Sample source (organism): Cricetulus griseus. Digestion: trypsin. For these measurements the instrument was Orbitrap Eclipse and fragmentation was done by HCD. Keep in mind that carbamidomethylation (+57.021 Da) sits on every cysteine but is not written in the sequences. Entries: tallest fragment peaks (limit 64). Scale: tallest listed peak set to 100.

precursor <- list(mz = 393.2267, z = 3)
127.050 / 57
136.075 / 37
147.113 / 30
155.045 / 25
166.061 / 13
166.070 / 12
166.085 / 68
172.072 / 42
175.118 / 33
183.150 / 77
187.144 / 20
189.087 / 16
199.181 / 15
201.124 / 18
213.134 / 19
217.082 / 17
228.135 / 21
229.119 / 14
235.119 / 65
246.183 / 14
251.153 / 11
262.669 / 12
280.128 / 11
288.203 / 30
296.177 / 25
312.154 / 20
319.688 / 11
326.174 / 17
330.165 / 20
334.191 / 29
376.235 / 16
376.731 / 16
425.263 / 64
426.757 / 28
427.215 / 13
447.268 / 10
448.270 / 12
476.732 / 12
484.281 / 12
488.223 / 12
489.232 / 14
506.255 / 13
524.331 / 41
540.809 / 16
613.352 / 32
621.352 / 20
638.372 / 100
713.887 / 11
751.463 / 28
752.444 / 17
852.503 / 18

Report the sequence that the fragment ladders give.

The precursor at m/z 393.2267 with charge 3+ has a neutral mass of 1176.658 Da.

y series (read from the C-terminus; start 19.018, water plus a proton):
y1 175.118: +156.100 = R
y2 288.203: +113.085 = L/I
y3 425.263: +137.060 = H
y4 524.331: +99.068 = V
y5 638.372: +114.041 = N
y6 751.463: +113.091 = L/I
y7 852.503: +101.040 = T
From the last y ion to the intact peptide (MH+): 325.16 = an unresolved gap

b ions read from the N-terminal end; the starting point is a proton (1.007):
b? 326.174: +325.167 = an unresolved gap
b? 427.215: +101.041 = T

From these steps alone: (325.167 Da)TLNVHLR. Each L may be isoleucine.

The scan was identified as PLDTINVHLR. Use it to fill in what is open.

PLD accounts for the 325.167 gap (calc. 325.164).
The peptide's calculated mass is 1176.662 Da.

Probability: 99%
Fragment assignments:
y5	638.37
a2	183.15
y3	425.26
y4	524.33
y1	175.12
y2	288.20
y6	751.46
y7++	426.76
internal IN	228.14
y5-NH3	621.35
internal LDT-H2O	312.15
internal LDT	330.17
y3++	213.13
internal LD-CO	201.12
y7	852.50
b3	326.17
internal DT	217.08
y9++	540.81
internal DT-CO	189.09
y6++	376.24
internal LD	229.12
b4	427.22
y4++	262.67
y5++	319.69
internal HL	251.15